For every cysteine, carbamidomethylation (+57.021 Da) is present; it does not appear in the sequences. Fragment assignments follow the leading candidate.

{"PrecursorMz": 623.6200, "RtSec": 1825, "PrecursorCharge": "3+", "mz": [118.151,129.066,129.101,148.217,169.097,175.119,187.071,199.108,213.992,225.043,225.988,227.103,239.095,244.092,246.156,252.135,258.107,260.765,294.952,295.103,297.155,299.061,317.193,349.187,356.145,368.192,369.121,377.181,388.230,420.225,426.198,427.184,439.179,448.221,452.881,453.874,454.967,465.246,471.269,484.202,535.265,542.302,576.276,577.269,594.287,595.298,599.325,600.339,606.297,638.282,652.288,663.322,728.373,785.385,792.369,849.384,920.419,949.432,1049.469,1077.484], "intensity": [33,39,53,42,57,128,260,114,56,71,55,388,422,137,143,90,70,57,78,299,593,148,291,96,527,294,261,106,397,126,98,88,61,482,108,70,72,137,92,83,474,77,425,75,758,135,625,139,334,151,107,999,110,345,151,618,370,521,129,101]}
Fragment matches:
175.119: y1 +R
246.156: y2 +A
317.193: y3 +A
388.230: y4 +A
535.265: y5 +M[+15.9949]
606.297: y6 +A
663.322: y7 +G
792.369: y8 +E
849.384: y9 +G
920.419: y10 +A
1049.469: y11 +E
638.282: y13 2+ +PE
227.103: b2 +EP
594.287: b6
949.432: b9 +PEE
1077.484: b11 +AG
471.269: y5-CH4SO
542.302: y6-CH4SO
599.325: y7-CH4SO
728.373: y8-CH4SO
785.385: y9-CH4SO
377.181: b4-H2O
448.221: b5-H2O
576.276: b6-H2O
199.108: a2
129.066: AG internal
169.097: PA internal
187.071: GE internal
244.092: GEG internal
258.107: EAG internal
297.155: PAQ internal
356.145: PEE internal
368.192: APAQ internal
426.198: AQPE internal
427.184: PEEA internal
465.246: PAPAQ internal
484.202: QPEE internal
Suggested sequence: EPAPAQPEEAGEGAM[+15.9949]AAAR, 0.99
PTMs: oxidation on M15
Calculated mass: 1867.8370 Da
Mass error: +0.6 ppm
Share of listed intensity explained: 80%
Taxon: Homo sapiens
Measured neutral mass: 1867.838 Da
Order not shown by the fragments: E1-P2, A3-Q6, P7-E8

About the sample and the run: Sampled organism(s): Homo sapiens. The protein sample was treated with trypsin for digestion. Fragmented by HCD.